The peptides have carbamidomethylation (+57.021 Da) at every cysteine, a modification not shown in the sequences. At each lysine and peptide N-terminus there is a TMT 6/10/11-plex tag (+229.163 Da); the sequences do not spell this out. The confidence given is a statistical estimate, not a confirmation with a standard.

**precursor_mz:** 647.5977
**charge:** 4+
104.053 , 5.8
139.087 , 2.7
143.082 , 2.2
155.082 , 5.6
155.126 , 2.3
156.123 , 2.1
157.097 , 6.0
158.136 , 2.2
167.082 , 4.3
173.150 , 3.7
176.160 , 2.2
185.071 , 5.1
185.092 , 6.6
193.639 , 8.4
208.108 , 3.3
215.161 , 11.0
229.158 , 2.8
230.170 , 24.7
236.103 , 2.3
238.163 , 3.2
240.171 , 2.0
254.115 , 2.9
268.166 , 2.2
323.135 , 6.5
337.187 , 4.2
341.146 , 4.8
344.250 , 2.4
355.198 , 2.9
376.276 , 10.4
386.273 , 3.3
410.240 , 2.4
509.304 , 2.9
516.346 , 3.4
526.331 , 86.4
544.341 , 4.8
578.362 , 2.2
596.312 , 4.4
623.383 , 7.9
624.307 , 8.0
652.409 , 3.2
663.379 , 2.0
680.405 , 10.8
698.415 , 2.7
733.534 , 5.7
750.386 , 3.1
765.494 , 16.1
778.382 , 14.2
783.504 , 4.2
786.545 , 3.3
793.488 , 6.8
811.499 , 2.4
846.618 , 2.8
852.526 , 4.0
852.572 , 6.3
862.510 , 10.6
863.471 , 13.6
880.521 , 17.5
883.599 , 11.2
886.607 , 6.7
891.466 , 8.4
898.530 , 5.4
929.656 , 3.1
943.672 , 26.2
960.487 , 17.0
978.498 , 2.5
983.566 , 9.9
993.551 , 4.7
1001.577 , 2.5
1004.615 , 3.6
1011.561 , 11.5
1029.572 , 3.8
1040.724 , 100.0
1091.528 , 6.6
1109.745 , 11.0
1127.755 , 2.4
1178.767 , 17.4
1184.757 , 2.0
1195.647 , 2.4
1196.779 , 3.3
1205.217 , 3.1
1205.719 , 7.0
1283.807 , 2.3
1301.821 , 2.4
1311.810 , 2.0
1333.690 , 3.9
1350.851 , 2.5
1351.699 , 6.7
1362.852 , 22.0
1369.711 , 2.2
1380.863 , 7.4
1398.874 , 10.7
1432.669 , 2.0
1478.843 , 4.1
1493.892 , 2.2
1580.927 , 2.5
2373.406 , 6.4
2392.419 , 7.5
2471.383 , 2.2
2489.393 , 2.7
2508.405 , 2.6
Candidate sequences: {"RAS[Phospho]PGLSMPSSS[Phospho]PPIKK": "60%", "RAS[Phospho]PGLSMPSS[Phospho]SPPIKK": "30%"}
The fragments leave the site open.
From protein: Krueppel-like factor 3 (KLF3, P57682)
Position in protein: 90-106
Assignments, taking the likeliest candidate:
  104.053 imm. M
  155.082 PG internal
  157.097 PS-CO internal
  167.082 PS-H2O internal
  185.092 PS internal
  193.639 b1++
  229.158 b2++
  230.170 intact tag
  268.166 PGL internal
  355.198 PGLS internal
  376.276 y1
  386.273 b1
  526.331 b3-H3PO4
  596.312 a3
  623.383 b4-H3PO4
  624.307 b3
  680.405 b5-H3PO4
  733.534 y2
  750.386 a5
  778.382 b5
  793.488 b6-H3PO4
  846.618 y3
  863.471 a6
  880.521 b7-H3PO4
  891.466 b6
  943.672 y4
  960.487 b7-H2O
  978.498 b7
  1011.561 b8-H3PO4
  1040.724 y5
  1091.528 b8-H2O
  1109.745 y6-H3PO4
  1195.647 b10-H3PO4
  1196.779 y7-H3PO4
  1283.807 y8-H3PO4
  1380.863 y9-H3PO4
  1478.843 y9

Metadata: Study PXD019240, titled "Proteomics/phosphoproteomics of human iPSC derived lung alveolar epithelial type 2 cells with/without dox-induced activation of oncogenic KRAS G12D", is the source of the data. The sample material stems from Homo sapiens. The protease used was trypsin. Run on Q Exactive HF-X. Peaks come from MaxQuant's processed lists, in which most multiply charged fragments are given as 1+.